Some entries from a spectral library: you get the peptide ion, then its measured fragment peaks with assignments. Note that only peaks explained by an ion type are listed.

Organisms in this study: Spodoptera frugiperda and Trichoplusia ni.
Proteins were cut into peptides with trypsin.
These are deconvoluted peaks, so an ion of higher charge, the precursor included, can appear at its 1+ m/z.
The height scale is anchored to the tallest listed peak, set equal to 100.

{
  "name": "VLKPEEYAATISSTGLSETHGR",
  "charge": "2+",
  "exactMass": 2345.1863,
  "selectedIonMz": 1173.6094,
  "ms2": [[2005.942,50,"y19"],[1779.830,9,"y17"],[1650.819,61,"y16"],[1487.752,62,"y15"],[1416.704,38,"y14"],[1345.659,59,"y13"],[1244.633,26,"y12"],[1131.537,100,"y11"],[1067.519,40,"y20++"],[1044.504,13,"y10"],[696.390,8,"b6"],[356.146,21,"int. PEE"],[242.187,10,"int. LK"],[232.139,7,"y2"],[185.165,6,"a2"]]
}
Estimated probability: 90%

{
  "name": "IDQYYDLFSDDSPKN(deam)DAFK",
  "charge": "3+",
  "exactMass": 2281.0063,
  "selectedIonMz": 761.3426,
  "ms2": [[1371.602,51,"y12"],[1224.535,100,"y11"],[907.452,34,"y8"],[800.372,15,"y14++"],[595.275,18,"y5"],[480.248,16,"y4"],[442.158,18,"int. YYD"],[357.175,16,"b3"],[294.185,10,"y2"],[279.100,15,"int. YD"],[244.093,30,"int. DQ"],[229.118,18,"b2"],[226.156,9,"int. PK"],[201.124,30,"a2"],[183.113,12,"y3++"],[147.113,33,"y1"],[136.076,36,"immonium Y"],[130.086,8,"y1-NH3"],[129.102,14,"y1-H2O"],[120.081,17,"immonium F"]]
}
Estimated probability: 98%